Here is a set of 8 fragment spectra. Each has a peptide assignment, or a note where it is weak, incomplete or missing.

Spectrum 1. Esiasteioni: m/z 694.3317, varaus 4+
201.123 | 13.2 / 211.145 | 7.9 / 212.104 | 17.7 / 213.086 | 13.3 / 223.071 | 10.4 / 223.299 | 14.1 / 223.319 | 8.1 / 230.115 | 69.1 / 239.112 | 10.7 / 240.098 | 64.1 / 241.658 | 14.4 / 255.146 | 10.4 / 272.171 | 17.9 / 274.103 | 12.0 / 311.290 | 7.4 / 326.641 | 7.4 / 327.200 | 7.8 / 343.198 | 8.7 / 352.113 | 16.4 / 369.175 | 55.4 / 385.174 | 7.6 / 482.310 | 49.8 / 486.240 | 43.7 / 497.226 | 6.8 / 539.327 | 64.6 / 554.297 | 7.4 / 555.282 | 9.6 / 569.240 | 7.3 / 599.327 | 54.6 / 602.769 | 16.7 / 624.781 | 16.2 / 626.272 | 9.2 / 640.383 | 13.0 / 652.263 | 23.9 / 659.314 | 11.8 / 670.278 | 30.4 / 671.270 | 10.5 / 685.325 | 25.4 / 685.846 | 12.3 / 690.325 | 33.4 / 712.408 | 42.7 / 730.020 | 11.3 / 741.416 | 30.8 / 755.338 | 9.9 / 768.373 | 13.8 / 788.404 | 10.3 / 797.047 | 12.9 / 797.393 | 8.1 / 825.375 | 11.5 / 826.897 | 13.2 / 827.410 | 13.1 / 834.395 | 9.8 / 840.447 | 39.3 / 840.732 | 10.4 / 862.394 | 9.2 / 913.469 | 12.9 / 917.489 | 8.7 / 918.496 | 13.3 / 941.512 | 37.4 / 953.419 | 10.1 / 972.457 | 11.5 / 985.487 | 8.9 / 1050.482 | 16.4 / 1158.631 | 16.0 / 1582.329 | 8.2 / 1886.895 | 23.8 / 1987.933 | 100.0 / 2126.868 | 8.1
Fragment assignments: 272.171 y2 +PR, 482.310 y4 +PL, 241.658 y4^2, 539.327 y5 +G, 640.383 y6 +T, 741.416 y7 +T, 913.469 y9 +GD, 624.781 y12^2 +PAE(+37.96), 826.897 y15^2 +YLK, 1886.895 y17 +SF, 1987.933 y18 +T, 730.020 y20^3 +TV, 797.047 y22^3 +SN, 255.146 y2-17, 985.487 y18-18^2, 239.112 b2-18, 240.098 b2-17, 569.240 b5-18, 670.278 b6-18, 671.270 b6-17, 274.103 GDT internal
Best hit: QQESNTVTSFYLKPAEGDTTGPLPR plus a potassium ion in place of a proton (+37.956 Da), site not determined
Match probability: 90%

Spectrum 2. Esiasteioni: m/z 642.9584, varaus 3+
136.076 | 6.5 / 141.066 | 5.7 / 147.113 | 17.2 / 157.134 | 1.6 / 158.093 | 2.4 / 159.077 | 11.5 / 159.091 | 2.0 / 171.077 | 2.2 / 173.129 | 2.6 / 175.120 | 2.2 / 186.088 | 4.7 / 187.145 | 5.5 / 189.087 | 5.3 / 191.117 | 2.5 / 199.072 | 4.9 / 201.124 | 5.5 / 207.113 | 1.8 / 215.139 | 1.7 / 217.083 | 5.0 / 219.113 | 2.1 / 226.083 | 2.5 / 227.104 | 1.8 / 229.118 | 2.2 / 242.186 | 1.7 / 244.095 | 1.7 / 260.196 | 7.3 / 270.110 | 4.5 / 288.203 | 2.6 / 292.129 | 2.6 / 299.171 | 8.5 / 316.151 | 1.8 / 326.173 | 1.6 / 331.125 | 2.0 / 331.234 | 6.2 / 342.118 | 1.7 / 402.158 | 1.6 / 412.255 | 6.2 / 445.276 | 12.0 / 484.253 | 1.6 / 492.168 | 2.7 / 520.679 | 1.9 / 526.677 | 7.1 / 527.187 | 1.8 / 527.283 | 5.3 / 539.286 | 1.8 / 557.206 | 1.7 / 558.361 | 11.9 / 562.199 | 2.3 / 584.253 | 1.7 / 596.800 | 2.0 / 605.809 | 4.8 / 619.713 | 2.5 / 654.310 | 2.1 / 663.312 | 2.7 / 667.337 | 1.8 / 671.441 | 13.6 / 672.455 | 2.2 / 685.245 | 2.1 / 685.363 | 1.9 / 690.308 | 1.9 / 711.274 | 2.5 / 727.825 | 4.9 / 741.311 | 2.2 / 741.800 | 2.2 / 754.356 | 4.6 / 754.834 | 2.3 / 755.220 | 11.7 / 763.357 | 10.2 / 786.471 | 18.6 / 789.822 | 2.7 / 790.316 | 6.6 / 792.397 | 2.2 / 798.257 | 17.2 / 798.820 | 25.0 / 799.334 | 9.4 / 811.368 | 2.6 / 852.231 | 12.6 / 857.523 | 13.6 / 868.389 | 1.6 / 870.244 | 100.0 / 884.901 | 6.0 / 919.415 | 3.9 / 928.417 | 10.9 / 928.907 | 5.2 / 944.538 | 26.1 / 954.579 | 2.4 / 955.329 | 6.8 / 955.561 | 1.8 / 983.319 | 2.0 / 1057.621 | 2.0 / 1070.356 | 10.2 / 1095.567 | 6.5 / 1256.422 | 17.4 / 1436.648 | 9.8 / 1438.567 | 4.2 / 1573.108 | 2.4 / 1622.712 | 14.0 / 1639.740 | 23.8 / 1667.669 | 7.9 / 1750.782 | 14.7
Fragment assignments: 147.113 y1 +K, 260.196 y2 +I, 331.234 y3 +A, 445.276 y4 +N, 558.361 y5 +L, 671.441 y6 +L, 786.471 y7 +D, 857.523 y8 +A, 944.538 y9 +S, 1057.621 y10 +I, 605.809 y11^2 +D(+37.95), 663.312 y12^2 +D, 727.825 y13^2 +E, 763.357 y14^2 +A, 1639.740 y15 +N, 884.901 y16^2 +E, 928.417 y17^2 +S, 159.077 b2 +AS, 402.158 b4 +EN, 870.244 b8, 983.319 b9 +I, 1070.356 b10 +S, 1256.422 b12 +AD, 1667.669 b16, 242.186 y2-18, 596.800 y11-18^2, 654.310 y12-18^2, 1436.648 y13-18, 754.356 y14-18^2, 754.834 y14-17^2, 1622.712 y15-17, 811.368 y15-18^2, 1750.782 y16-18, 919.415 y17-18^2, 141.066 b2-18, 270.110 b3-18, 852.231 b8-18, 955.329 a9, 158.093 NA-28 internal, 173.129 IS-28 internal, 186.088 NA internal, 189.087 SE-28 internal, 199.072 SE-18 internal, 201.124 IS internal, 217.083 SE internal, 226.083 EN-18 internal, 229.118 DL internal, 244.095 EN internal, 299.171 LNA internal, 331.125 SEN internal, 412.255 LLNA internal
Best hit: ASENAEDDISADLLNAIK plus a calcium ion in place of two protons (+37.947 Da), site not determined
Match probability: 90%

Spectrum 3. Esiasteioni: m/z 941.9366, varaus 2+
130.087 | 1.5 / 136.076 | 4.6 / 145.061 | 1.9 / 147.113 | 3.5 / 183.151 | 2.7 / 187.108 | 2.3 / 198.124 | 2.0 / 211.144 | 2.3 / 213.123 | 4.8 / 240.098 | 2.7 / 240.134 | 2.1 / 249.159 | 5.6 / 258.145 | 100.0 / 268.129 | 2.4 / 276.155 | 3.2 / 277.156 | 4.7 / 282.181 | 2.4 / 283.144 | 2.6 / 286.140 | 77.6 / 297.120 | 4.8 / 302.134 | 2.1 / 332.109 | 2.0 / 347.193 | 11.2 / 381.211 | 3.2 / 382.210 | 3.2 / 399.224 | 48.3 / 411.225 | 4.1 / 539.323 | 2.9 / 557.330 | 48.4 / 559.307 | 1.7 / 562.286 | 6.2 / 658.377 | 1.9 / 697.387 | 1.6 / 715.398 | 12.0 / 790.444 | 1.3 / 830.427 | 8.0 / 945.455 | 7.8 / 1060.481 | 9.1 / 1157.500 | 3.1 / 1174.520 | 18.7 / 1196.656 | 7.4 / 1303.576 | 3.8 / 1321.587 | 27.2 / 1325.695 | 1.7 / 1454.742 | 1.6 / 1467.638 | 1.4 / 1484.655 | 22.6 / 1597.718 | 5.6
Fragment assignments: 147.113 y1 +K, 276.155 y2 +E, 347.193 y3 +A, 557.330 y5 +PL, 658.377 y6 +T, 715.398 y7 +G, 830.427 y8 +D, 945.455 y9 +D, 1060.481 y10 +D, 1174.520 y11 +N, 1321.587 y12 +F, 1484.655 y13 +Y, 286.140 b2 +(+57.02)-DI, 399.224 b3 +L, 562.286 b4 +Y, 130.087 y1-17, 539.323 y5-18, 697.387 y7-18, 1157.500 y11-17, 1303.576 y12-18, 1467.638 y13-17, 268.129 b2-18, 381.211 b3-18, 145.061 a1, 258.145 a2, 183.151 PL-28 internal, 211.144 PL internal, 249.159 LY-28 internal, 277.156 LY internal, 282.181 PLA internal, 411.225 PLAE internal, 136.076 imm Y
Best hit: (+57.02)-DILYFNDDDGTPLAEK
Match probability: 70%

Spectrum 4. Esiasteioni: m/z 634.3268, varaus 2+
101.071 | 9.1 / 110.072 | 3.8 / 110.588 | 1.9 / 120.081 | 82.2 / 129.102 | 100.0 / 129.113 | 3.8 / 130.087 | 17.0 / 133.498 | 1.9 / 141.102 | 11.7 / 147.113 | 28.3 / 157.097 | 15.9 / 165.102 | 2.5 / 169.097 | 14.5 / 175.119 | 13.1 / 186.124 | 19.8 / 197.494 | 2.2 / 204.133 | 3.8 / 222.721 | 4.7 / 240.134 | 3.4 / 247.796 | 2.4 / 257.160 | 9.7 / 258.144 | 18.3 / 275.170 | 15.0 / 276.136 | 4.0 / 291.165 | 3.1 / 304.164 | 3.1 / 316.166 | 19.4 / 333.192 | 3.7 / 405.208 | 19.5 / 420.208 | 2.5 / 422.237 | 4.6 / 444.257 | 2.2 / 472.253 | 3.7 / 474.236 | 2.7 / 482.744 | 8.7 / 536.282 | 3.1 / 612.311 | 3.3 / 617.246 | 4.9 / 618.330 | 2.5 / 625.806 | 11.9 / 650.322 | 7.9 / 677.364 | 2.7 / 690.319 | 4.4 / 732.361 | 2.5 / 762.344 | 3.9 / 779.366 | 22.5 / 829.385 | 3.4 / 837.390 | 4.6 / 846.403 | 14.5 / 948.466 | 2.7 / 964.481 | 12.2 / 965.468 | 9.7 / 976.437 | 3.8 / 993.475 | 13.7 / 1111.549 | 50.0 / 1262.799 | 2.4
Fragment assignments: 147.113 y1 +K, 275.170 y2 +Q, 422.237 y3 +F, 536.282 y4 +N, 650.322 y5 +N, 779.366 y6 +E, 964.481 y7 +K(+57.02), 482.744 y7^2, 1111.549 y8 +F, 157.097 b2 +GV, 304.164 b3 +F, 618.330 b5 +K(+57.02)E, 732.361 b6 +N, 846.403 b7 +N, 993.475 b8 +F, 130.087 y1-17, 257.160 y2-18, 258.144 y2-17, 405.208 y3-17, 762.344 y6-17, 474.236 y7-17^2, 472.253 b4-17, 829.385 b7-17, 976.437 b8-17, 129.102 a2, 625.806 prec-17^2, 333.192 FK(+57.02) internal, 101.071 imm Q, 120.081 imm F
Best hit: GVFK(+57.02)ENNFQK
Match probability: 75%

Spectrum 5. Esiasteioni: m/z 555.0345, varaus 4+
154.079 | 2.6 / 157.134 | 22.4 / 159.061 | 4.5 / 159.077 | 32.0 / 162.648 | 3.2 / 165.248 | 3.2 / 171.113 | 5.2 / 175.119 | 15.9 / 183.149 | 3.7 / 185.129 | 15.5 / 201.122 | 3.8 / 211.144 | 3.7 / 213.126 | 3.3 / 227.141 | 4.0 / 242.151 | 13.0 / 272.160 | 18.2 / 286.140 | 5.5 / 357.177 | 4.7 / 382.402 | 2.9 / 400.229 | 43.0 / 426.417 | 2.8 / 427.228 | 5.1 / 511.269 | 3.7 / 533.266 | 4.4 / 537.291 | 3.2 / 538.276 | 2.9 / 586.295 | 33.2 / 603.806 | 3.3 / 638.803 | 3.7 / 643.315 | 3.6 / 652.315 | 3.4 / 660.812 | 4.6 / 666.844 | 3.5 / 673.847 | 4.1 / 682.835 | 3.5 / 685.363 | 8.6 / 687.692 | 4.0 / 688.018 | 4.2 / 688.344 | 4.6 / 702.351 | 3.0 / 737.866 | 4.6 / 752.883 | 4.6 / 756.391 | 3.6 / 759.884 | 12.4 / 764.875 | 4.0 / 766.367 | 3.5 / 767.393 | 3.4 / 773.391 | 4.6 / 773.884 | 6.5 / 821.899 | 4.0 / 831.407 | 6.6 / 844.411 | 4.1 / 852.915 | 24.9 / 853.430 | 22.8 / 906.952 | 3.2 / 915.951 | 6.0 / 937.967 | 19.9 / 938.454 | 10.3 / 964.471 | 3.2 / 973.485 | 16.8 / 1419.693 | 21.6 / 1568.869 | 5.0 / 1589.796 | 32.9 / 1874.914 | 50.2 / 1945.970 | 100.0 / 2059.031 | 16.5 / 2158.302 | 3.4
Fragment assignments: none made
Best hit: not identified

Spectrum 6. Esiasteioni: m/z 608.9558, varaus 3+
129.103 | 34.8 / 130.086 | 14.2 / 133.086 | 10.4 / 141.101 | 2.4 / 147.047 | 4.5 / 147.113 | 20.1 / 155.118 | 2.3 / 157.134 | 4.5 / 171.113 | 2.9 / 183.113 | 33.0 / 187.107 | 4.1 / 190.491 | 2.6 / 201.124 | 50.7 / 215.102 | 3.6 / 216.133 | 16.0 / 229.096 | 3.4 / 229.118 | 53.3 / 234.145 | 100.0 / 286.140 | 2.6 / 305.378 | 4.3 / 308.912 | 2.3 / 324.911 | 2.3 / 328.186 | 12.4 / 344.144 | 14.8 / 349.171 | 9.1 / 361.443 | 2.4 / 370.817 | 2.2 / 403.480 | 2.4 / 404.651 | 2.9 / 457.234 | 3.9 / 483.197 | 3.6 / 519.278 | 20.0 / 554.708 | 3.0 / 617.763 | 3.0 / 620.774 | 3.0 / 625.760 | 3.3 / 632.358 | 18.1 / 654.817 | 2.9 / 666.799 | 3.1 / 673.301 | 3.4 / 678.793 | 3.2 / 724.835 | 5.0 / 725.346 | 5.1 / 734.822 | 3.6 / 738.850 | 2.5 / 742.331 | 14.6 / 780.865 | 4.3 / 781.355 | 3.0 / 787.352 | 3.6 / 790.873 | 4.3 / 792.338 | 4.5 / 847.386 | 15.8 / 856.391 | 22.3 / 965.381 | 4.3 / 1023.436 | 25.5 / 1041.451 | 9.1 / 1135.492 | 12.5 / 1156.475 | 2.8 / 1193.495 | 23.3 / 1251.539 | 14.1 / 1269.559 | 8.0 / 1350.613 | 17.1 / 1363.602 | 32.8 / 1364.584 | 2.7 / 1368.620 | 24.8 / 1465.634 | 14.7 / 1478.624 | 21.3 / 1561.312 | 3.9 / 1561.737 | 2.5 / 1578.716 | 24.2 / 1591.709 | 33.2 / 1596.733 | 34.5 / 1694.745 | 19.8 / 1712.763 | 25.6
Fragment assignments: 147.113 y1 +K, 234.145 y2 +S, 349.171 y3 +D, 519.278 y5 +GL, 632.358 y6 +L, 1041.451 y10, 1156.475 y11 +D, 1269.559 y12 +L, 1368.620 y13 +V, 742.331 y14^2 +D, 1596.733 y15 +L, 856.391 y16^2 +D, 229.118 b2 +LD, 1193.495 b11, 1363.602 b13 +LG, 1591.709 b15 +LD, 129.103 y1-18, 130.086 y1-17, 216.133 y2-18, 1023.436 y10-18, 1251.539 y12-18, 1350.613 y13-18, 1465.634 y14-18, 1578.716 y15-18, 1694.745 y16-17, 847.386 y16-18^2, 201.124 a2, 171.113 LG internal, 187.107 DV-28 internal, 215.102 DV internal, 286.140 LDG internal, 328.186 LDV internal, 344.144 DLD internal
Best hit: LDLDVLDGAQDLGLDSK plus a calcium ion in place of two protons (+37.947 Da), site not determined
Match probability: 90%

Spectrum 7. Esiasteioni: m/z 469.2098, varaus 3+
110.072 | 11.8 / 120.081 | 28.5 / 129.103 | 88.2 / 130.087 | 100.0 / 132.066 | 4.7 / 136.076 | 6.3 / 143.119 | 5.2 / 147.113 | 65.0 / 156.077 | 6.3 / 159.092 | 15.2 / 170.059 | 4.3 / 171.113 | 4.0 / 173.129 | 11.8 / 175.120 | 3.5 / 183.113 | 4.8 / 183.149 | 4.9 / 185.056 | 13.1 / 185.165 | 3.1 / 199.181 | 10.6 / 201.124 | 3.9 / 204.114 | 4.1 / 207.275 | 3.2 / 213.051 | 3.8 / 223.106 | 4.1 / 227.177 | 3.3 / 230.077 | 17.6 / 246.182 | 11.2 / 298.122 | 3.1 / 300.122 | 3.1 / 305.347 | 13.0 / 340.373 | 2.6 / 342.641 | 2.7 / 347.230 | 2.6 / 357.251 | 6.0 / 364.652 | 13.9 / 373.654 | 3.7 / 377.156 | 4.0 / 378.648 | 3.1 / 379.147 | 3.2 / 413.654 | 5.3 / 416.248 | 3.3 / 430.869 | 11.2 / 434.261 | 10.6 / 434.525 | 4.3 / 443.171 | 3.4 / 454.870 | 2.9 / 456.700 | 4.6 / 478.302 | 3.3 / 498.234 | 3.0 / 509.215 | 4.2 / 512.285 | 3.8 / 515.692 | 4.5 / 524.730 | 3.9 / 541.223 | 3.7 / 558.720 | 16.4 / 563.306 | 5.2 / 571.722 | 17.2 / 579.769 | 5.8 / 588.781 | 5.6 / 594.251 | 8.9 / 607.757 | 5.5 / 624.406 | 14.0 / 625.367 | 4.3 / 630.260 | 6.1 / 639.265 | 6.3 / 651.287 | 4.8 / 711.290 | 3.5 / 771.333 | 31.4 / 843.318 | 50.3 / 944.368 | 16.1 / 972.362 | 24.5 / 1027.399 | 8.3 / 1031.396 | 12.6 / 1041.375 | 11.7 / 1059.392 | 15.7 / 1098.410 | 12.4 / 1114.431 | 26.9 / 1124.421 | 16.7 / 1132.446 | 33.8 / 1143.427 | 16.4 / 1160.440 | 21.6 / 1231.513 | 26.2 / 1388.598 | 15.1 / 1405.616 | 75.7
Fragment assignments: 147.113 y1 +K, 246.182 y2 +V, 347.230 y3 +T, 434.261 y4 +S, 563.306 y5 +E, 588.781 y10^2, 430.869 y11^3 +N, 230.077 b2 +DN, 843.318 b7, 972.362 b8 +E, 1059.392 b9 +S, 1160.440 b10 +T, 129.103 y1-18, 130.087 y1-17, 416.248 y4-18, 456.700 y8-18^2, 579.769 y10-18^2, 213.051 b2-17, 1041.375 b9-18, 1143.427 b10-17, 944.368 a8, 1031.396 a9, 1132.446 a10, 1405.616 prec, 120.081 imm F
Best hit: DNFVITDESTVK with a calcium ion in place of two protons (+37.947 Da) (unlocalised)
Match probability: 90%

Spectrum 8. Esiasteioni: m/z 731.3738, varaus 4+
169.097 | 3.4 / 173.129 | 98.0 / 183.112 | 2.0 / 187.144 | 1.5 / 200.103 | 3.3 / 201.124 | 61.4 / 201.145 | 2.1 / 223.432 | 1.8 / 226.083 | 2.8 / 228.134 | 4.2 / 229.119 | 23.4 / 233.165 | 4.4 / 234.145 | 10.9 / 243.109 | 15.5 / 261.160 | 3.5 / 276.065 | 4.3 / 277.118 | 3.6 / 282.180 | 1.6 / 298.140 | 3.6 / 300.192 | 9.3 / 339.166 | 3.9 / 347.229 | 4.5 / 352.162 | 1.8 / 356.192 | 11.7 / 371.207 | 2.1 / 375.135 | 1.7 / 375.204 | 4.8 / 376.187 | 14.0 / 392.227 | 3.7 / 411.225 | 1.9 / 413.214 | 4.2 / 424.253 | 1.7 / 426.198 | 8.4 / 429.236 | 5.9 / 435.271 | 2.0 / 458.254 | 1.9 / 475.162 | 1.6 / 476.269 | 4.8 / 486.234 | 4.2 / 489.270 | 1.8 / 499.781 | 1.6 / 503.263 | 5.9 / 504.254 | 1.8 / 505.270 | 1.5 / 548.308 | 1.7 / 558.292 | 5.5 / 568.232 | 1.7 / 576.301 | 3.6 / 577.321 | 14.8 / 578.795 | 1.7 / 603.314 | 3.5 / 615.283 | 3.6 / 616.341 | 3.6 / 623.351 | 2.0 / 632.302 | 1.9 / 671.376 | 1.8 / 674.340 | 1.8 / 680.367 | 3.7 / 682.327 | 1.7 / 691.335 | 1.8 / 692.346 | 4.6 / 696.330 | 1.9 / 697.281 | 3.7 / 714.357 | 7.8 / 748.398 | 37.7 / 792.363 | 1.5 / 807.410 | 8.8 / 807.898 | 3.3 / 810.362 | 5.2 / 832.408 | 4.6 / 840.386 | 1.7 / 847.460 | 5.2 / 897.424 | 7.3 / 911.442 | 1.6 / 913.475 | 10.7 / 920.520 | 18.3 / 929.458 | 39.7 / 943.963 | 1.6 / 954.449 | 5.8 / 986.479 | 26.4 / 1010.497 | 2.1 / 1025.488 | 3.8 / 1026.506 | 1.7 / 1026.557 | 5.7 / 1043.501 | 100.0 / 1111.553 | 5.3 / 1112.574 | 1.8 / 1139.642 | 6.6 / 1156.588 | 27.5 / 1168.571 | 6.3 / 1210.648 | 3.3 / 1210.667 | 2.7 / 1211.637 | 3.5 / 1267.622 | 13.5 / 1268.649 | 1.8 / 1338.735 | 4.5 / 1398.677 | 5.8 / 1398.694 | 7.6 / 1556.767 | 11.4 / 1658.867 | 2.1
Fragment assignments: 413.214 y3 +HEK, 623.351 y5 +PL, 897.424 y7 +NC(+57.02), 1111.553 y9 +TI, 692.346 y23^4, 371.207 b3 +RVD, 913.475 b7, 1026.557 b8 +L, 1139.642 b9 +L, 1210.667 b10 +A, 1338.735 b11 +Q, 807.410 b13^2 +C(+57.02)D, 505.270 b8-17^2
Best hit: RVDK(+57.02)LEDLLAQC(+57.02)DVVTINC(+57.02)PLHEK
Match probability: 15%
Runners-up: RVDKLE(+57.02)DLLAQC(+57.02)DVVTINC(+57.02)PLHEK, probability 10%; RVDKLED(+57.02)LLAQC(+57.02)DVVTINC(+57.02)PLHEK, probability 10%

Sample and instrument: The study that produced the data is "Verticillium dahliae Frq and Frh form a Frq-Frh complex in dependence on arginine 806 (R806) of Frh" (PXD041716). Species: Verticillium dahliae JR2. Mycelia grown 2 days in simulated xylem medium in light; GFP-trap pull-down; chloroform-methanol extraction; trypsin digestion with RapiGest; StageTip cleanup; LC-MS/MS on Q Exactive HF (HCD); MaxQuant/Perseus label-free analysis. Cleaved with trypsin. MS used: Q Exactive HF. Fragment peaks have been charge-reduced to 1+ wherever their charge could be determined.